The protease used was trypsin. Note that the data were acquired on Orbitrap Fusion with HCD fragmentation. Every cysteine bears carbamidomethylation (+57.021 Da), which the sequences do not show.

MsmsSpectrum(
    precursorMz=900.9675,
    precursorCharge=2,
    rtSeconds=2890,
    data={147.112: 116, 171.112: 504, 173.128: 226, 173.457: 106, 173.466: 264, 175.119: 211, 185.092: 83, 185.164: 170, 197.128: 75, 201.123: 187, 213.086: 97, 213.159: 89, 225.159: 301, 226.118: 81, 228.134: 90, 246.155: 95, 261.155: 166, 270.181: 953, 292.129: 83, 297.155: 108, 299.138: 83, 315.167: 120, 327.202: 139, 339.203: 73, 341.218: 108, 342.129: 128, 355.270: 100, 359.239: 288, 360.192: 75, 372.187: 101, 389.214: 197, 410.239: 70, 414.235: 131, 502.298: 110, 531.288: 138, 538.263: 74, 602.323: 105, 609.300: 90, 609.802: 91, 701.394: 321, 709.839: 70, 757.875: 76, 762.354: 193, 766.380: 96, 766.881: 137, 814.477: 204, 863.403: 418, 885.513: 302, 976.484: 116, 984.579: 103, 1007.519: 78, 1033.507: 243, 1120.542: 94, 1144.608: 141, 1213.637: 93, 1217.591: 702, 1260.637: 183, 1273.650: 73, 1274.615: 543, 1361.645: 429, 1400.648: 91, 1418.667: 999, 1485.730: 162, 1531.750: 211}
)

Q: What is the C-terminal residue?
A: Arginine, symbol R.

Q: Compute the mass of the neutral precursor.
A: The neutral mass is 1799.920 Da, from (m/z − 1.00728) × 2.

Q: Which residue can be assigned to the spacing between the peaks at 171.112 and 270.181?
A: For a gap of 99.069, the match is valine (V), with residue mass 99.068.

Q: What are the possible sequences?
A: VAVIGSGPSGLTCAGDLAR
Confidence: 99%
Next best: nothing close

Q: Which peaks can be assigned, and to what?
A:
y1 +R: 175.119
y2 +A: 246.155
y3 +L: 359.239
y5 +GD: 531.288
y6 +A: 602.323
y7 +C: 762.354
y8 +T: 863.403
y9 +L: 976.484
y10 +G: 1033.507
y11 +S: 1120.542
y12 +P: 1217.591
y12++: 609.300
y13 +G: 1274.615
y14 +S: 1361.645
y15 +G: 1418.667
y15++: 709.839
y16 +I: 1531.750
y16++: 766.380
b2 +VA: 171.112
b3 +V: 270.181
y15-H2O: 1400.648
internal-PS: 185.092
internal-VI-CO: 185.164
internal-VI: 213.159
internal-IGSG: 315.167
internal-AVIG: 341.218
y12++ isotope: 609.802
y16++ isotope: 766.881

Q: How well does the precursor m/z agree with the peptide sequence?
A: Theory gives m/z 900.9673; the error is then +0.3 ppm.

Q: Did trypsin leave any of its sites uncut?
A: None.